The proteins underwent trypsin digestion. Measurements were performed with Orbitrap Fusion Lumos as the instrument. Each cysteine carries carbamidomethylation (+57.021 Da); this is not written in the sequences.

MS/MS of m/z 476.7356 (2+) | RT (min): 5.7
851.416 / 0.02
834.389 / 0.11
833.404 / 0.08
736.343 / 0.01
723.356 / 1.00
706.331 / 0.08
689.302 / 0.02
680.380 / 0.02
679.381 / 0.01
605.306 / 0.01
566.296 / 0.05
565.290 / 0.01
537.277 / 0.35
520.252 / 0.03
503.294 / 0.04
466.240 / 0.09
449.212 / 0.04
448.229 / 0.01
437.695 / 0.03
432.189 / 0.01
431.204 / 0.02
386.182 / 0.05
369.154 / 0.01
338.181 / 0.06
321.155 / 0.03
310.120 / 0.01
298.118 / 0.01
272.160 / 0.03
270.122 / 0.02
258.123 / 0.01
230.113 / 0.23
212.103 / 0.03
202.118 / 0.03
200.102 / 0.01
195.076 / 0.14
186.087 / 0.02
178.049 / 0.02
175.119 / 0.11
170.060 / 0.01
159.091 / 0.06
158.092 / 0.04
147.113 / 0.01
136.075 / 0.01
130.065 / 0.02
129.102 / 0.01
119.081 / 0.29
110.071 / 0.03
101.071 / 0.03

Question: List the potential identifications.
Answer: {"TQWAQYR": "confident, 99%"}

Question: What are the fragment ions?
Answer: 101.071 is imm. Q; 136.075 is imm. Y; 158.092 is y1-NH3; 159.091 is imm. W; 175.119 is y1; 200.102 is int. AQ; 202.118 is a2; 212.103 is b2-H2O; 230.113 is b2; 258.123 is int. WA; 321.155 is y2-NH3; 338.181 is y2; 386.182 is int. QWA; 448.229 is y3-H2O; 449.212 is y3-NH3; 466.240 is y3; 520.252 is y4-NH3; 537.277 is y4; 706.331 is y5-NH3; 723.356 is y5; 834.389 is y6-NH3; 851.416 is y6

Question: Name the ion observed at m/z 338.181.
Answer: m/z 338.181 = y2; the last 2 residues (YR), charge 1+.

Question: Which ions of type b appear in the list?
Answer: b2.

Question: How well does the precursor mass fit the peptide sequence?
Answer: The m/z should be 476.7354 in theory, so the error is +0.4 ppm.